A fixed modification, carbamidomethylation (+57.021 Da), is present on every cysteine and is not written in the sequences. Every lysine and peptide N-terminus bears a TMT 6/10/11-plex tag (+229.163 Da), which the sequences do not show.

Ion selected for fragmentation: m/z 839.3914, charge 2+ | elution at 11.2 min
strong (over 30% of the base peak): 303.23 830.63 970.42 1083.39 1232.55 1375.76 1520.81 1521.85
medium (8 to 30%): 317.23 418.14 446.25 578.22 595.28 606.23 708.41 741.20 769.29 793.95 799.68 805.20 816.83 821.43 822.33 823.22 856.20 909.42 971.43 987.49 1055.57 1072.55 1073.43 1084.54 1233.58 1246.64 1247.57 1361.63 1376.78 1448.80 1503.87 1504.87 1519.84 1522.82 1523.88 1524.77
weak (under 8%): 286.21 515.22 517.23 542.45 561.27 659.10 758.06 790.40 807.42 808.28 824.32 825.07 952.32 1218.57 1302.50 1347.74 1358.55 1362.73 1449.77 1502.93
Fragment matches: 303.23: y2 +QR | 595.28: y4 +YE | 708.41: y5 +I | 822.33: y6 +N | 909.42: y7 +S | 1072.55: y8 +Y | 1232.55: y9 +C | 1361.63: y10 +E | 317.23: b1 +S | 446.25: b2 +E | 606.23: b3 +C | 769.29: b4 +Y | 970.42: b6 +SN | 1083.39: b7 +I | 1246.64: b8 +Y | 1375.76: b9 +E | 286.21: y2-NH3 | 952.32: b6-H2O | 1358.55: b9-NH3 | 418.14: a2 | 1218.57: a8 | 1347.74: a9 | 578.22: a3 or y4-NH3 | 1055.57: y8-NH3 or a7 | 830.63: precursor-H2O^2 | 971.43: b6 M+1 | 1073.43: y8 M+1 | 1084.54: b7 M+1 | 1233.58: y9 M+1 | 1247.57: b8 M+1 | 1362.73: y10 M+1 | 1376.78: b9 M+1
Potential peptides:
1. SECYSNIYEQR 99%
Mass error: +0.9 ppm | Bonds covered: 9 of 10 | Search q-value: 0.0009 | Protein: Zinc finger FYVE domain-containing protein 9 (ZFYVE9, O95405) | Position in protein: 513-523 | Taxon: Homo sapiens | Neutral mass: 1676.768 Da | Order taken from the database: Q10-R11

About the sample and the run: This one is from Homo sapiens. Recorded for this sample: material: cells (streptavidin-enriched proximity-labeled proteins); genotype: doxycycline-inducible AT1R-APEX overexpression; extract: biotin-streptavidin enrichment; method: TMT multiplexed labeling, Orbitrap. Digest: trypsin. Spectra were acquired by CID fragmentation. The fragment scans are low resolution (about ±0.5 m/z).